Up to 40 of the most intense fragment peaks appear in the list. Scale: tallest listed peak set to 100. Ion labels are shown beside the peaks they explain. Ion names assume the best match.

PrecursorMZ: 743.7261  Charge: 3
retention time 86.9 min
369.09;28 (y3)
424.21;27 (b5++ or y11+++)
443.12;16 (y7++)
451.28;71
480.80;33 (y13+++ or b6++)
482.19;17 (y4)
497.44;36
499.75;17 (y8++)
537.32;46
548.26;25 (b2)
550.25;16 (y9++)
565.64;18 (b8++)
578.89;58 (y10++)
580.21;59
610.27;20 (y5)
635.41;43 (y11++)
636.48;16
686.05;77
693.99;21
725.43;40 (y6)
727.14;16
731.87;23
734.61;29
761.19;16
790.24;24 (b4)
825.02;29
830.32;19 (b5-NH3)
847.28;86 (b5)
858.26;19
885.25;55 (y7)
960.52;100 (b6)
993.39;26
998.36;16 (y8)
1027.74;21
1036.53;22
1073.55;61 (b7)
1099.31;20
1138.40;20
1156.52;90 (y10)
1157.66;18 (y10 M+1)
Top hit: [TMTpro]-QDLEGLIGTLC[Carbamidomethyl]DQIGHR (prob. 0.99)
Modified residues: a TMTpro tag on the N-terminus and carbamidomethylation on C11
Elemental formula: C88[13C]7H158N26[15N]2O31S
Mass error: +0.9 ppm
Explained intensity: 59%
From protein: Unconventional myosin-XVIIIb (MYO18B, Q8IUG5)
Location: 1776-1792
Species: Homo sapiens
Observed mass: 2228.156 Da

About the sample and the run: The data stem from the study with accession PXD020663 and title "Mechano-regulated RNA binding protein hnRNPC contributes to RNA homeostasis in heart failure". The material is from Homo sapiens. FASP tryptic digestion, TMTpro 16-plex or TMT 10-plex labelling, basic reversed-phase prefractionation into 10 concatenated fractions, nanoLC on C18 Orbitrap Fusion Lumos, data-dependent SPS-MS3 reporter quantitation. The digest was prepared with trypsin. Spectra from Orbitrap Fusion Lumos, fragmentation method CID. The fragment scans are low resolution (about ±0.5 m/z).